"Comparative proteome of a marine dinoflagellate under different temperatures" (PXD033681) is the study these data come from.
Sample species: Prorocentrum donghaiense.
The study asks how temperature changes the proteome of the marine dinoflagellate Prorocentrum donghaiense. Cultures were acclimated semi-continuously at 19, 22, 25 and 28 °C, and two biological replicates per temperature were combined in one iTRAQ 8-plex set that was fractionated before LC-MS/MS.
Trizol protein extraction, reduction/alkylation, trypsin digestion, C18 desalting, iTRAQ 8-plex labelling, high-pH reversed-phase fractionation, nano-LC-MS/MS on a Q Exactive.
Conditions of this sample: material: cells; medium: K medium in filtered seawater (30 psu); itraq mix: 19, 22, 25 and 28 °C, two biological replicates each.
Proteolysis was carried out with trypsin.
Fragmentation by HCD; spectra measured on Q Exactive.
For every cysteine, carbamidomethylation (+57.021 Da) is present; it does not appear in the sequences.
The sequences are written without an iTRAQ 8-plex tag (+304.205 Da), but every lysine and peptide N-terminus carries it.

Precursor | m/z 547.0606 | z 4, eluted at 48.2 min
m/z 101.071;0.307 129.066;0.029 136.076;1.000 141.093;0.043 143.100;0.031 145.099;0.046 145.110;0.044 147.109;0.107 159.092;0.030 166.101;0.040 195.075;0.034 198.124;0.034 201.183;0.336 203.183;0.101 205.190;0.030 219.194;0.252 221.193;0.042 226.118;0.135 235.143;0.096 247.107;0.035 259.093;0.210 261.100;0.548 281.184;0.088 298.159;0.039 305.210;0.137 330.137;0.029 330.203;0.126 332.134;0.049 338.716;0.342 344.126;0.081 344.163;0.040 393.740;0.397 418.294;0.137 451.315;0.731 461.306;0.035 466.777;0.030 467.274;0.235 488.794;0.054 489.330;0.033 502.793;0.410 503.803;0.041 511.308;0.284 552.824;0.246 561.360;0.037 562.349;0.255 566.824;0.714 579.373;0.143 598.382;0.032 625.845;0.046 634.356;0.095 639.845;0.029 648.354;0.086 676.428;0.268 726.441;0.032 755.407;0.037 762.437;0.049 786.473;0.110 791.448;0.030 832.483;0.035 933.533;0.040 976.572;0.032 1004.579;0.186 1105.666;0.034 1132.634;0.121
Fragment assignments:
451.315	y1 +K
579.373	y2 +Q
676.428	y3 +P
338.716	y3^2
791.448	y4 +D
461.306	b1 +R
786.473	b4 +LPD
393.740	b4^2
933.533	b5 +F
467.274	b5^2
1004.579	b6 +A
502.793	b6^2
1132.634	b7 +Q
566.824	b7^2
648.354	b8^2 +Y
755.407	b10^2 +VD
561.360	y2-H2O
562.349	y2-NH3
330.203	y3-NH3^2
639.845	b8-NH3^2
198.124	internal PQ-CO
226.118	internal PQ
101.071	imm. Q
136.076	imm. Y
305.210	tag ion
Best hit: RLPDFAQYVDPQK 0.99
PTMs: only the fixed ones | Chemical formula: C86[13C]14H157N25[15N]2O27 | Theoretical neutral mass: 2184.2153 Da | Explained intensity: 63% | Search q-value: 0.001 | Measured neutral mass: 2184.213 Da